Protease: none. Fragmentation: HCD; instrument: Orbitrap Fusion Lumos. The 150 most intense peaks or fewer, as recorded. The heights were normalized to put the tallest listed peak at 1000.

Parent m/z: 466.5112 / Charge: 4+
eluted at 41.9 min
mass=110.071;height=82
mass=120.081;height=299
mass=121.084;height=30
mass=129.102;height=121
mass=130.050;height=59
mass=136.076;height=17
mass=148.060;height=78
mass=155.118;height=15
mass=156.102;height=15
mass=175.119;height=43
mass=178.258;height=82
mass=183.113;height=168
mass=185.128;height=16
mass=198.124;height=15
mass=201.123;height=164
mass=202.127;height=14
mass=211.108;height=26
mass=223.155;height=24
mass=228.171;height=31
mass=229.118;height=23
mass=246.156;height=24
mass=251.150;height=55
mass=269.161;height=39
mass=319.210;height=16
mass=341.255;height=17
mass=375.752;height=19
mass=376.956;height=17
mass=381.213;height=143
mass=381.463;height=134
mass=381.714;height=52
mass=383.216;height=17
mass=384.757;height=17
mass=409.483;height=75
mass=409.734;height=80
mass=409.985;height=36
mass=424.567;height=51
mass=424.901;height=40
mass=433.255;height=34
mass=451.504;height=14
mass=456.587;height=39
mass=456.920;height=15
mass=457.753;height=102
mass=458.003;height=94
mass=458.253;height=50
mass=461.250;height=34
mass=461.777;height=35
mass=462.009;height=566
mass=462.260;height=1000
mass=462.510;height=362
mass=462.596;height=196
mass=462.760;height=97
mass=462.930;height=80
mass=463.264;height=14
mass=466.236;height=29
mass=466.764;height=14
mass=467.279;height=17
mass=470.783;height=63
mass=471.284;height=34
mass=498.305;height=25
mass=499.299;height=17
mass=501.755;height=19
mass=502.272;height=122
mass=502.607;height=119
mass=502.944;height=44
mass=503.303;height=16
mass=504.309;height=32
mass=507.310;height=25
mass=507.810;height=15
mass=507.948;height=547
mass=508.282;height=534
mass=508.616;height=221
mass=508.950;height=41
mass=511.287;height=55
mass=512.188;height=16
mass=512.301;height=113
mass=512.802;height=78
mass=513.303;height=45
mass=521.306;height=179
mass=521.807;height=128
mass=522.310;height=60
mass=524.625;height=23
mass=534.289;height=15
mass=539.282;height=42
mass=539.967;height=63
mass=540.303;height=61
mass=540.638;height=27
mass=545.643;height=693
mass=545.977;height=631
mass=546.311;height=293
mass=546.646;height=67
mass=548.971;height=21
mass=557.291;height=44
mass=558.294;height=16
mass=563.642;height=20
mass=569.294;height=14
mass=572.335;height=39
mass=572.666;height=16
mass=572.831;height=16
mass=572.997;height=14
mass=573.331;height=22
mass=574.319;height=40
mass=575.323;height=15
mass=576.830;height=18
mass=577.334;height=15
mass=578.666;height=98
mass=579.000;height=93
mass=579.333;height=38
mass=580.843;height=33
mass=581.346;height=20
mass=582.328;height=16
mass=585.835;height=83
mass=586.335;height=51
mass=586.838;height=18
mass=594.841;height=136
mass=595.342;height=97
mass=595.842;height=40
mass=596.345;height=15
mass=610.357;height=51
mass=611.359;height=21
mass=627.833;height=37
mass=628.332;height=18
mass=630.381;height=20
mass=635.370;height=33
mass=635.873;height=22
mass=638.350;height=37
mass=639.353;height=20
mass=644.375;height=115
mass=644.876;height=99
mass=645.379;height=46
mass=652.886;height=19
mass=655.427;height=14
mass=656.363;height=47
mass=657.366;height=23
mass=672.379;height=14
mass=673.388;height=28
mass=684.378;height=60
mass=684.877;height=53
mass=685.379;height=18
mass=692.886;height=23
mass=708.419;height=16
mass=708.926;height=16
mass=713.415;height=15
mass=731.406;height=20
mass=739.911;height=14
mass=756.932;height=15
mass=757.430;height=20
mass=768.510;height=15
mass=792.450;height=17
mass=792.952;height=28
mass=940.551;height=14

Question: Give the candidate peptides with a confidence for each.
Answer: EVLHLLRYRNWHAR [99%]

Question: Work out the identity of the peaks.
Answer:
| m/z | ion |
|---|---|
| 175.119 | y1 |
| 246.156 | y2 |
| 383.216 | y3 |
| 569.294 | y4 |
| 501.755 | y7^2 |
| 424.567 | y9^3 |
| 692.886 | y10^2 |
| 462.260 | y10^3 |
| 507.948 | y11^3 |
| 381.213 | y11^4 |
| 545.643 | y12^3 |
| 409.483 | y12^4 |
| 578.666 | y13^3 |
| 229.118 | b2 |
| 539.967 | b12^3 |
| 563.642 | b13^3 |
| 627.833 | y9-NH3^2 |
| 684.378 | y10-NH3^2 |
| 211.108 | b2-H2O |
| 461.250 | b4-H2O |
| 201.123 | a2 |
| 462.009 | parent-H2O^4 |
| 223.155 | internal LH-CO |
| 251.150 | internal LH |
| 433.255 | internal LRY |
| 110.071 | H immonium |
| 136.076 | Y immonium |
| 202.127 | a2 13C |
| 381.463 | y11^4 13C |
| 381.714 | y11^4 13C2 |
| 409.734 | y12^4 13C |
| 409.985 | y12^4 13C2 |
| 424.901 | y9^3 13C |
| 462.596 | y10^3 13C |
| 462.930 | y10^3 13C2 |
| 463.264 | y10^3 13C3 |
| 508.282 | y11^3 13C |
| 508.616 | y11^3 13C2 |
| 508.950 | y11^3 13C3 |
| 540.303 | b12^3 13C |
| 540.638 | b12^3 13C2 |
| 545.977 | y12^3 13C |
| 546.311 | y12^3 13C2 |
| 546.646 | y12^3 13C3 |
| 579.000 | y13^3 13C |
| 579.333 | y13^3 13C2 |
| 628.332 | y9-NH3^2 13C |
| 684.877 | y10-NH3^2 13C |
| 685.379 | y10-NH3^2 13C2 |
Likely also present: EKRKIIGDTFVKIANE, 4+, precursor 466.02. Ions: y1 148.060, y5 574.319, b5 655.427, y6 673.388, b6 768.510, b8 940.551